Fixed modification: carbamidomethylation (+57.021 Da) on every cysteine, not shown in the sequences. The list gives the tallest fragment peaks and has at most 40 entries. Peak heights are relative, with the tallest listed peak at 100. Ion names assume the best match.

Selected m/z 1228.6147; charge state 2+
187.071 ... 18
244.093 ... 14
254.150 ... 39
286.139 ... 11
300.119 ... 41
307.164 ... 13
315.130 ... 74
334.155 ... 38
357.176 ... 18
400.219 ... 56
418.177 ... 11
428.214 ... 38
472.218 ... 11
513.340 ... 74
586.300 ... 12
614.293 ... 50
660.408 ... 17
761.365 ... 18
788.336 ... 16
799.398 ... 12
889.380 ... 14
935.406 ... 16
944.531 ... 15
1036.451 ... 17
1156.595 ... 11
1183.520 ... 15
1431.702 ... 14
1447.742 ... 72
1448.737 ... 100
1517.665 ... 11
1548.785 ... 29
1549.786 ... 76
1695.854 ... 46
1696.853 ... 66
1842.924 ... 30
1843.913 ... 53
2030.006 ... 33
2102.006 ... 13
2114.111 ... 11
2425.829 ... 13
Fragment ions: {"513.340": "y5", "660.408": "y6", "944.531": "y8", "1447.742": "y12", "1548.785": "y13", "1695.854": "y14", "1842.924": "y15", "315.130": "b4", "428.214": "b5", "614.293": "b6", "761.365": "b7", "400.219": "a5", "586.300": "a6", "244.093": "int ADG", "254.150": "int PGV", "286.139": "int DGI", "357.176": "int ADGI", "472.218": "int DGIW", "788.336": "int PEYNHF", "1448.737": "y12 M+1", "1696.853": "y14 M+1", "1843.913": "y15 M+1"}
Candidate: AADGIWFFTPEYNHFFPGVLK [90%]
Mods: none; Theoretical neutral mass: 2455.2001 Da; Bonds covered: 9 of 20; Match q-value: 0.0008; Protein's organism: Acetivibrio thermocellus; Order not fixed by the main ion series: A1-G4, P10-N13, H14-F15, P17-K21

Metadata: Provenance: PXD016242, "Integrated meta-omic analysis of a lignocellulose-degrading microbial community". Experimental condition: organism: SEM1b microbial consortium (Ruminiclostridium thermocellum, Coprothermobacter proteolyticus, Methanothermobacter thermautotrophicus and others); material: cells from culture; medium: spruce cellulose medium; time: 13 h. The proteins underwent trypsin digestion. Mass spectrometer Q Exactive, fragmentation HCD.